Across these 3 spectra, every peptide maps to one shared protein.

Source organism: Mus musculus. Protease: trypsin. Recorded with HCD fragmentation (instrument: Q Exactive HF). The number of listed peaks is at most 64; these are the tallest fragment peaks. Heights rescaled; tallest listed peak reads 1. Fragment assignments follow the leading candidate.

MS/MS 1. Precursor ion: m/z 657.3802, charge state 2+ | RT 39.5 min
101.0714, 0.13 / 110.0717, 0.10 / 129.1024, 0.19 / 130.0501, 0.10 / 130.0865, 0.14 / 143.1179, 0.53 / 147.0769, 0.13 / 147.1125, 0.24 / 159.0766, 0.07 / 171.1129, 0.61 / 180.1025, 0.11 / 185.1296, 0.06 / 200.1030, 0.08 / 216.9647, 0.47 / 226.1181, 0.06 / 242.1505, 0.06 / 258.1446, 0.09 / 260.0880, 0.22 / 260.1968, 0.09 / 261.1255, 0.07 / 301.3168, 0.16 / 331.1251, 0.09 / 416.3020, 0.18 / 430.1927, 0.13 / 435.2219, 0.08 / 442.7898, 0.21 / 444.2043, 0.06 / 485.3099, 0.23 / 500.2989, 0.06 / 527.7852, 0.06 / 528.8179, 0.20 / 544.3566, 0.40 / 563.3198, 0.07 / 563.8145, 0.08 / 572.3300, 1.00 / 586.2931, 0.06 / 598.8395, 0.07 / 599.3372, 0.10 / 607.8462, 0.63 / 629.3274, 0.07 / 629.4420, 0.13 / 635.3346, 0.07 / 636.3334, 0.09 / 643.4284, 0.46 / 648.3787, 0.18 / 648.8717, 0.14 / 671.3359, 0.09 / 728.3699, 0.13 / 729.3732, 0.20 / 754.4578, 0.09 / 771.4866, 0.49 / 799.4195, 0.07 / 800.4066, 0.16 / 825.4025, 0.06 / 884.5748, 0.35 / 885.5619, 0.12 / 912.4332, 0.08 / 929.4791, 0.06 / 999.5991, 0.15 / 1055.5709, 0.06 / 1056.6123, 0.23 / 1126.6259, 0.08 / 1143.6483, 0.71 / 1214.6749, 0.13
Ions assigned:
147.11 y1 +K
260.20 y2 +L
416.30 y3 +R
544.36 y4 +Q
643.43 y5 +V
771.49 y6 +Q
884.57 y7 +L
442.79 y7^2
999.60 y8 +D
500.30 y8^2
1056.61 y9 +G
528.82 y9^2
1143.65 y10 +S
572.33 y10^2
1214.67 y11 +A
607.85 y11^2
171.11 b2 +VA
258.14 b3 +S
430.19 b5 +GD
671.34 b7 +LQ
527.79 b10^2 +VQR
129.10 y1-H2O
130.09 y1-NH3
754.46 y6-NH3
1126.63 y10-NH3
563.32 y10-H2O^2
563.81 y10-NH3^2
598.84 y11-H2O^2
599.34 y11-NH3^2
143.12 a2
648.38 precursor-H2O^2
648.87 precursor-NH3^2
159.08 int. AS
242.15 int. LQ
260.09 int. SGD
331.13 int. ASGD
101.07 immonium Q
Peptide candidates:
- VASGDLQVQRLK (firm, 99%)

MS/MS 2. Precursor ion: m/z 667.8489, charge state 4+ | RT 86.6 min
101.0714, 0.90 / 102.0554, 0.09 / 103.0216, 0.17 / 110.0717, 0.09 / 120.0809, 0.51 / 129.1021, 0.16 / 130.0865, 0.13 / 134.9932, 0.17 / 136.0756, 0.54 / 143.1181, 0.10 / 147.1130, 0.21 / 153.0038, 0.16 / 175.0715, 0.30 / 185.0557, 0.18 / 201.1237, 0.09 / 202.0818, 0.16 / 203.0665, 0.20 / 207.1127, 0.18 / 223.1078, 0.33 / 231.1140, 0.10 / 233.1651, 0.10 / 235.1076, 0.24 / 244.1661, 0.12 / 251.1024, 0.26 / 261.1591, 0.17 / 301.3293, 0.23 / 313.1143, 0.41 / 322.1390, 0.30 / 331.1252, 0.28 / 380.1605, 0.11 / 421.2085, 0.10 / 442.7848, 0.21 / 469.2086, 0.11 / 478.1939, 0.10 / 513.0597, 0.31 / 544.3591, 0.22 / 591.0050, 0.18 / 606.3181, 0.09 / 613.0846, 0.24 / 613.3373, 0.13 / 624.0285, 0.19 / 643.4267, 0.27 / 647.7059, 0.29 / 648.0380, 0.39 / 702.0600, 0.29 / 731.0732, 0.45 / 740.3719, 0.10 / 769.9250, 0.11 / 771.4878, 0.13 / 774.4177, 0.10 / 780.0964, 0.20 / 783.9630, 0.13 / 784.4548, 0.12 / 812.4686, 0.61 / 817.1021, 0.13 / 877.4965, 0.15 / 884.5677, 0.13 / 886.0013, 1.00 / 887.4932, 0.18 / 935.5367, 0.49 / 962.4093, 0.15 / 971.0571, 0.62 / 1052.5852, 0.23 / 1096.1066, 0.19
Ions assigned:
147.11 y1 +K
544.36 y4 +QRL
643.43 y5 +V
771.49 y6 +Q
884.57 y7 +L
442.78 y7^2
783.96 y14^2
812.47 y15^2 +G
886.00 y16^2 +F
591.01 y16^3
935.54 y17^2 +V
624.03 y17^3
971.06 y18^2 +A
647.71 y18^3
1052.59 y19^2 +Y
702.06 y19^3
1096.11 y20^2 +S
731.07 y20^3
780.10 y21^3 +F
203.07 b2 +DS
331.13 b3 +Q
478.19 b4 +F
129.10 y1-H2O
130.09 y1-NH3
877.50 y16-NH3^2
185.06 b2-H2O
313.11 b3-H2O
175.07 a2
207.11 int. FS-CO
223.11 int. SY-CO
235.11 int. FS
251.10 int. SY
322.14 int. SYA
421.21 int. SYAV
469.21 int. FSYA
101.07 immonium Q
120.08 immonium F
136.08 immonium Y
648.04 y18^3 M+1
Peptide candidates:
- DSQFSYAVFGPRVASGDLQVQRLK (firm, 99%)

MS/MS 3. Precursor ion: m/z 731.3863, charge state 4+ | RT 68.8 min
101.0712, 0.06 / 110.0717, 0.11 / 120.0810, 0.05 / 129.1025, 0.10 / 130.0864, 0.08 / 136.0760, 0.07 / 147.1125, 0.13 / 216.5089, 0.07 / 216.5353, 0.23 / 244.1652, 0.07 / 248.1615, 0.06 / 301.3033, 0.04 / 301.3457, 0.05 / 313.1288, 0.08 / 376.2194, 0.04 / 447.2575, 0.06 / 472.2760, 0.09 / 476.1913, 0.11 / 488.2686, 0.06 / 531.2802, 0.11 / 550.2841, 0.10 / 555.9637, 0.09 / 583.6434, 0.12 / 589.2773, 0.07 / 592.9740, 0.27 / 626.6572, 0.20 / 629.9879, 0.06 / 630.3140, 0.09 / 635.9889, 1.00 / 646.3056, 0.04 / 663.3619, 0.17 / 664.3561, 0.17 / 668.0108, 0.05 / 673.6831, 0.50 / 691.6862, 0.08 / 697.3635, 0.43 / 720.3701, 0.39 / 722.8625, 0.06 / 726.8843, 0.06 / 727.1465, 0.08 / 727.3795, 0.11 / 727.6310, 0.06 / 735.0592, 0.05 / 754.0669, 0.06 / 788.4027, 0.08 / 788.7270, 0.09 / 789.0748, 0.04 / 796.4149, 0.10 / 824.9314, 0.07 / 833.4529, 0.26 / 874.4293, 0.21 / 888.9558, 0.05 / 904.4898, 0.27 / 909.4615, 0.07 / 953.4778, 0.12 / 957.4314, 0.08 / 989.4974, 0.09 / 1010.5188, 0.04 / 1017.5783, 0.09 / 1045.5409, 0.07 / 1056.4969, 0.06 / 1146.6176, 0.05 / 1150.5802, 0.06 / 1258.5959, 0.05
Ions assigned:
147.11 y1 +K
248.16 y2 +T
376.22 y3 +Q
447.26 y4 +A
720.37 y7 +GCL
833.45 y8 +L
904.49 y9 +A
1017.58 y10 +L
1146.62 y11 +E
488.27 b14^3
796.41 b15^2 +E
531.28 b15^3
824.93 b16^2 +G
550.28 b16^3
888.96 b17^2 +Q
592.97 b17^3
953.48 b18^2 +E
635.99 b18^3
673.68 b19^3 +L
1045.54 b20^2 +A
697.36 b20^3
735.06 b21^3 +L
754.07 b22^3 +G
788.40 b23^3 +C
129.10 y1-H2O
130.09 y1-NH3
726.88 precursor-H2O^4
101.07 immonium Q
110.07 immonium H
Peptide candidates:
- GRQAATSPSRLTVHEGQELALGCLAQTK (firm, 99%)

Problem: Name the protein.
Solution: Immunoglobulin superfamily member 8 (Igsf8, Q8R366).

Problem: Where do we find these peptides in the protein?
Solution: DSQFSYAVFGPRVASGDLQVQRLK (81-104), VASGDLQVQRLK (93-104), GRQAATSPSRLTVHEGQELALGCLAQTK (162-189).

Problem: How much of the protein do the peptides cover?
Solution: The coverage comes to 52 of 611 residues, or 9%.